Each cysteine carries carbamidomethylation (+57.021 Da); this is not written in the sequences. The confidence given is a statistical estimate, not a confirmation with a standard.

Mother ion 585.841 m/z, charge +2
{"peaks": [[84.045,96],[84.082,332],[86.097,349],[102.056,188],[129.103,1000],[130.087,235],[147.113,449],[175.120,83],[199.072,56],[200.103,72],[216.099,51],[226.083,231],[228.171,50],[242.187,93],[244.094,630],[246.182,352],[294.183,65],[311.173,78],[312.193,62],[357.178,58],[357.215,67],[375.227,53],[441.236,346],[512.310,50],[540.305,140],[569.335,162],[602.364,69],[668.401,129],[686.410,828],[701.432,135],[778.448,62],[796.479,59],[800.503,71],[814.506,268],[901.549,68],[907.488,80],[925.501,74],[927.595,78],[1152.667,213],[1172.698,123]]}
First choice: ENIKPTLEVK - confident
Chemical formula: C52H91N13O17
Explained intensity: 84%
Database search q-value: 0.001
Measured neutral mass: 1169.667 Da
Cleavage: one end was not made by the enzyme
Order taken from the database: E1-N2, P5-L7
Peaks accounted for: {"147.113": "y1", "246.182": "y2", "375.227": "y3", "686.410": "y6", "814.506": "y7", "927.595": "y8", "244.094": "b2", "357.178": "b3", "925.501": "b8", "129.103": "y1-H2O", "130.087": "y1-NH3", "228.171": "y2-H2O", "357.215": "y3-H2O", "668.401": "y6-H2O", "512.310": "y9-H2O(2+)", "226.083": "b2-H2O", "778.448": "b7-H2O", "907.488": "b8-H2O", "102.056": "a1", "216.099": "a2", "242.187": "int IK", "294.183": "int PTL-H2O", "312.193": "int PTL", "441.236": "int PTLE", "540.305": "int PTLEV", "84.045": "E-H2O immonium", "84.082": "K-NH3 immonium", "86.097": "L/I immonium"}

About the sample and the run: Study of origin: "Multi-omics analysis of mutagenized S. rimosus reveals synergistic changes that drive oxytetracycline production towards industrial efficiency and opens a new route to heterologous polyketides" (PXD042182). In terms of species, the sample is from Streptomyces rimosus subsp. rimosus. Experimental condition: material: cells. Digestion protease: trypsin. Instrument | Q Exactive HF. Peaks come from MaxQuant's processed lists, in which most multiply charged fragments are given as 1+.